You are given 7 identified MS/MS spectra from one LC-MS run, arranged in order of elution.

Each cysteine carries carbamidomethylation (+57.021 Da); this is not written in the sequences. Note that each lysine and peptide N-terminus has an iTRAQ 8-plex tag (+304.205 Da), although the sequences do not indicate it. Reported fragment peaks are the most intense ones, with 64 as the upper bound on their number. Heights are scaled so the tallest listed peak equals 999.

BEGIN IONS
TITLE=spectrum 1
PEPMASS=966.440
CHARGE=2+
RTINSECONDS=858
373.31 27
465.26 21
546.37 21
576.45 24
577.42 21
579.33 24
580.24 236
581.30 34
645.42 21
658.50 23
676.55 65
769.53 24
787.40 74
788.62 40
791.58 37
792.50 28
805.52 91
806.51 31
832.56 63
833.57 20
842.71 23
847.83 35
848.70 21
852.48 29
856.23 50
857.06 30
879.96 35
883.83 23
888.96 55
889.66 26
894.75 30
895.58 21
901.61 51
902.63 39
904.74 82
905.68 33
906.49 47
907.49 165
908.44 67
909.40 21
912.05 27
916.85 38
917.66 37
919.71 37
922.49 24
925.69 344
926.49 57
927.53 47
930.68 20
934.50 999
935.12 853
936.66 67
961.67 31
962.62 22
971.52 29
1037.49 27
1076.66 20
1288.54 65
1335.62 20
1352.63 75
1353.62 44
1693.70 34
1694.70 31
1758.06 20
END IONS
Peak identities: 832.56 y_7+, 961.67 y_8+, 1076.66 y_9+, 1352.63 y_11+, 465.26 b_1+, 580.24 b_2+, 856.23 b_4+, 971.52 b_5+, 373.31 y_3-H2O+, 658.50 y_6-H2O+, 1335.62 y_11-NH3+, 581.30 b_2+ M+1, 833.57 y_7+ M+1, 857.06 b_4+ M+1, 962.62 y_8+ M+1, 1353.62 y_11+ M+1
Candidates: {"CDM(ox)EDERVVSSER": "high"}
Matched intensity: 16% | Bond coverage: 5 of 12 | Measured neutral mass: 1930.865 Da

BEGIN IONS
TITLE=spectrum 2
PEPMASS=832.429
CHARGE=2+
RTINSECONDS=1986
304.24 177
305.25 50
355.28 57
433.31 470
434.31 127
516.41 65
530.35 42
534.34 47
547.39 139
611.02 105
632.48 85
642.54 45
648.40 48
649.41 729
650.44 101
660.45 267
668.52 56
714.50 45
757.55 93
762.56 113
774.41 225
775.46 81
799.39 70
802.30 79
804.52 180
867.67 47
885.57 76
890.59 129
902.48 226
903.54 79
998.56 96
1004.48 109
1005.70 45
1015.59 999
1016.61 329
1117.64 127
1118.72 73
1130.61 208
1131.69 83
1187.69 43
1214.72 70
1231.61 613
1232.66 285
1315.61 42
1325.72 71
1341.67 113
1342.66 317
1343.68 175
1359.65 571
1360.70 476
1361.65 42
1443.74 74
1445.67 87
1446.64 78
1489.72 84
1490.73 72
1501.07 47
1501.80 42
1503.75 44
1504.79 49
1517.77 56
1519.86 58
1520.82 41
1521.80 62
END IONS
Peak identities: 304.24 y_2+, 547.39 y_4+, 660.45 y_5+, 774.41 y_6+, 902.48 y_7+, 1015.59 y_8+, 1130.61 y_9+, 1231.61 y_10+, 534.34 b_2+, 649.41 b_3+, 762.56 b_4+, 890.59 b_5+, 1004.48 b_6+, 1117.64 b_7+, 1489.72 b_10+, 530.35 y_4-NH3+, 885.57 y_7-NH3+, 998.56 y_8-NH3+, 516.41 b_2-H2O+, 632.48 b_3-NH3+, 1214.72 b_8-NH3+, 1342.66 b_9-H2O+, 433.31 y_3+ or b_1+, 650.44 b_3+ M+1, 775.46 y_6+ M+1, 903.54 y_7+ M+1, 1016.61 y_8+ M+1, 1118.72 b_7+ M+1, 1131.69 y_9+ M+1, 1232.66 y_10+ M+1, 1490.73 b_10+ M+1
Candidates: {"QTDIQNLNEER": "very high"}
Matched intensity: 67% | Bond coverage: 9 of 10 | Measured neutral mass: 1662.843 Da

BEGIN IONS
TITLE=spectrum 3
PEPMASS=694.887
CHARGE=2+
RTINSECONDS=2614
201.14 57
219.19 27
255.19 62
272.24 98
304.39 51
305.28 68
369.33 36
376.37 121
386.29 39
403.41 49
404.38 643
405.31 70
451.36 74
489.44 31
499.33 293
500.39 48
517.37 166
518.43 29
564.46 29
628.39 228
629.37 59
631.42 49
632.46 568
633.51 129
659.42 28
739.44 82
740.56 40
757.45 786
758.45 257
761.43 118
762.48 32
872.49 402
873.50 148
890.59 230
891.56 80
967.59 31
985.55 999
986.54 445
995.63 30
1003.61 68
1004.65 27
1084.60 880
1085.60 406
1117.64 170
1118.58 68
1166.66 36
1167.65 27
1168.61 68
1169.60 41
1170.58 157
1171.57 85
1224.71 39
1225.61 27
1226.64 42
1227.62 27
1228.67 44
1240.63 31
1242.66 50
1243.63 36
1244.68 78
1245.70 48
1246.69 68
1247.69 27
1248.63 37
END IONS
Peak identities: 272.24 y_2+, 386.29 y_3+, 499.33 y_4+, 628.39 y_5+, 757.45 y_6+, 872.49 y_7+, 985.55 y_8+, 404.38 b_1+, 517.37 b_2+, 632.46 b_3+, 761.43 b_4+, 890.59 b_5+, 1003.61 b_6+, 1117.64 b_7+, 255.19 y_2-NH3+, 369.33 y_3-NH3+, 739.44 y_6-H2O+, 967.59 y_8-H2O+, 376.37 a_1+, 489.44 a_2+, 405.31 b_1+ M+1, 518.43 b_2+ M+1, 629.37 y_5+ M+1, 633.51 b_3+ M+1, 740.56 y_6-H2O+ M+1, 758.45 y_6+ M+1, 762.48 b_4+ M+1, 873.50 y_7+ M+1, 891.56 b_5+ M+1, 986.54 y_8+ M+1, 1004.65 b_6+ M+1, 1118.58 b_7+ M+1
Candidates: {"VIDEELNPR": "very high"}
Matched intensity: 70% | Bond coverage: 7 of 8 | Measured neutral mass: 1387.759 Da

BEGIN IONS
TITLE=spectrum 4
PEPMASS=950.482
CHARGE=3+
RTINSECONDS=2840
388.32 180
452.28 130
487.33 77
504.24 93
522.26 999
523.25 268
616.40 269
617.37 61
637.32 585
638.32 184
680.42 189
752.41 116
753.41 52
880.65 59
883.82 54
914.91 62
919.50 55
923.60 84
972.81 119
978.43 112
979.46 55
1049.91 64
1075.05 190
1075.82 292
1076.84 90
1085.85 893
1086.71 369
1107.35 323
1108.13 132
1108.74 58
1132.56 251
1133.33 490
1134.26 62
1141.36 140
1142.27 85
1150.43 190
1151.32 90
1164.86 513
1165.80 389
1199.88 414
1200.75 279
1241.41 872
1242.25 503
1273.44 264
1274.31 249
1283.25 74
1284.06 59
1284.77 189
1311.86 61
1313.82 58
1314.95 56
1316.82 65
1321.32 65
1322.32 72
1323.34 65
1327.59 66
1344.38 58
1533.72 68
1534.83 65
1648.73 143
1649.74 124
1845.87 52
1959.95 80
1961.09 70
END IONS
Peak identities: 522.26 y_4+, 637.32 y_5+, 752.41 y_6+, 978.43 y_8+, 972.81 y_17++, 1085.85 y_19++, 1150.43 y_20++, 1199.88 y_21++, 452.28 b_1+, 680.42 b_3+, 1049.91 b_16++, 1107.35 b_17++, 1164.86 b_18++, 504.24 y_4-H2O+, 1327.59 y_11-NH3+, 1141.36 y_20-H2O++, 638.32 y_5+ M+1, 979.46 y_8+ M+1
Candidates: {"M(ox)VEPENAVTITPLRPEDDYSPR": "high"}
Matched intensity: 41% | Bond coverage: 8 of 21 | Measured neutral mass: 2848.424 Da

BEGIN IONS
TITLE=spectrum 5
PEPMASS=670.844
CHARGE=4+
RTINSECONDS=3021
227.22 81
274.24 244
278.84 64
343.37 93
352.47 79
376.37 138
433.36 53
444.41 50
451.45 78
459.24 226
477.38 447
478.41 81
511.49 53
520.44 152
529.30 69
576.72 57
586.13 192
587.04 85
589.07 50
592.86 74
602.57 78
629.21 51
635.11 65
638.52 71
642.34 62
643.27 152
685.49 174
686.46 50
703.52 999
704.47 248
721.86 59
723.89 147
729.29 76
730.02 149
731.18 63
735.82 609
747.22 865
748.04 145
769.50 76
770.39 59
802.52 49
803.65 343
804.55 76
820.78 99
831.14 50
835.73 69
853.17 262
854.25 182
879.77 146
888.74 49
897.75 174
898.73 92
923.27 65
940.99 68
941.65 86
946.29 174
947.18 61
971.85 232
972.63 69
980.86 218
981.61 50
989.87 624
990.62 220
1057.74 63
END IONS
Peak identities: 274.24 y_2+, 602.57 y_10++, 747.22 y_13++, 803.65 y_14++, 897.75 y_16++, 940.99 y_17++, 989.87 y_18++, 735.82 y_20+++, 376.37 b_1+, 477.38 b_2+, 685.49 b_4-H2O+, 459.24 b_2-H2O+ or y_7++, 703.52 b_4+ or y_12++, 478.41 b_2+ M+1, 686.46 b_4-H2O+ M+1
Candidates: {"ATPEPSSTLSSDTVSRLEEDVR": "very high"}
Matched intensity: 51% | Bond coverage: 9 of 21 | Measured neutral mass: 2679.347 Da

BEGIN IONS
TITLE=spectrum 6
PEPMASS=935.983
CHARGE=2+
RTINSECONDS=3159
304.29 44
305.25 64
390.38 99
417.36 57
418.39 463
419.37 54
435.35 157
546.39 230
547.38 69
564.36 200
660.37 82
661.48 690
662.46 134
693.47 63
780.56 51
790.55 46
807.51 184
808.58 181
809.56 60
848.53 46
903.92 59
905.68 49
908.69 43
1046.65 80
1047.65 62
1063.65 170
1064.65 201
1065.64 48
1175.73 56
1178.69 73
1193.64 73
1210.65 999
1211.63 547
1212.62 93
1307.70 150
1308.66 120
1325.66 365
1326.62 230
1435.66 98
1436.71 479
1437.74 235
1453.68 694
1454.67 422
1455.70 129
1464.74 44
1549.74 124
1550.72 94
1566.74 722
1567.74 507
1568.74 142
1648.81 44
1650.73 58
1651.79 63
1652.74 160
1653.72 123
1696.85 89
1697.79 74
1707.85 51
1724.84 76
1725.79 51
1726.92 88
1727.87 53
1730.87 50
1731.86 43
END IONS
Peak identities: 435.35 y_3+, 564.36 y_4+, 693.47 y_5+, 807.51 y_6+, 1063.65 y_8+, 1210.65 y_9+, 1325.66 y_10+, 1453.68 y_11+, 418.39 b_1+, 546.39 b_2+, 661.48 b_3+, 1064.65 b_6+, 1178.69 b_7+, 1307.70 b_8+, 1436.71 b_9+, 1549.74 b_10+, 1696.85 b_11+, 304.29 y_2-H2O+, 305.25 y_2-NH3+, 417.36 y_3-H2O+, 1193.64 y_9-NH3+, 1435.66 y_11-H2O+, 790.55 b_4-H2O+, 390.38 a_1+, 780.56 a_4+, 908.69 a_5+, 419.37 b_1+ M+1, 662.46 b_3+ M+1, 1065.64 b_6+ M+1, 1211.63 y_9+ M+1, 1326.62 y_10+ M+1, 1437.74 b_9+ M+1, 1454.67 y_11+ M+1, 1550.72 b_10+ M+1, 1697.79 b_11+ M+1
Candidates: {"IQDFQQNEELFR": "very high"}
Matched intensity: 70% | Bond coverage: 10 of 11 | Measured neutral mass: 1869.951 Da

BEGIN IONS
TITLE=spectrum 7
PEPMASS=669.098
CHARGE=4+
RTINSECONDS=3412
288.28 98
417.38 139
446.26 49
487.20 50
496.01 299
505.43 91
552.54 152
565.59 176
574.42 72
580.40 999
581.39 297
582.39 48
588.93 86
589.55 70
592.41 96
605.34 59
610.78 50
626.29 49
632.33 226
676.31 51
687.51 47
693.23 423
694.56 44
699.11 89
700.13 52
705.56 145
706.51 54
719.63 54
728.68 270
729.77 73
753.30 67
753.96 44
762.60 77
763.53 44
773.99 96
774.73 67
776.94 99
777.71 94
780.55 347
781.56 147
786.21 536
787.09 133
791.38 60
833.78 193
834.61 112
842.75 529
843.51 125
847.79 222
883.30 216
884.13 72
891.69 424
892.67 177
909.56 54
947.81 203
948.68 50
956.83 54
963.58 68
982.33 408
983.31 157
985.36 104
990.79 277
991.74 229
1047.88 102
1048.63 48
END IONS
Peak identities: 288.28 y_2+, 417.38 y_3+, 580.40 y_4+, 780.55 y_6+, 909.56 y_7+, 728.68 y_12++, 786.21 y_13++, 842.75 y_14++, 985.36 y_17++, 505.43 b_2+, 592.41 b_3+, 705.56 b_4+, 762.60 b_5+, 891.69 b_6+, 496.01 b_7++, 552.54 b_8++, 773.99 b_12++, 847.79 b_13++, 883.30 b_14++, 1047.88 b_17++, 963.58 y_8-NH3+, 776.94 y_13-H2O++, 574.42 b_3-H2O+, 982.33 b_16-H2O++, 947.81 b_15++ or y_16-H2O++, 581.39 y_4+ M+1, 706.51 b_4+ M+1, 781.56 y_6+ M+1, 892.67 b_6+ M+1
Candidates: {"SLSLGEVLDGDRM(ox)AESLYEIR": "very high"}
Matched intensity: 65% | Bond coverage: 15 of 20 | Measured neutral mass: 2672.363 Da

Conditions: Material from Rattus rattus was analysed. The sample: material: INS-1E insulinoma cells; strain: INS-1E. The protein sample was treated with trypsin for digestion. Run on LTQ Orbitrap Velos, fragmented with CID. Low-resolution MS/MS; allow 0.5 m/z on fragment masses.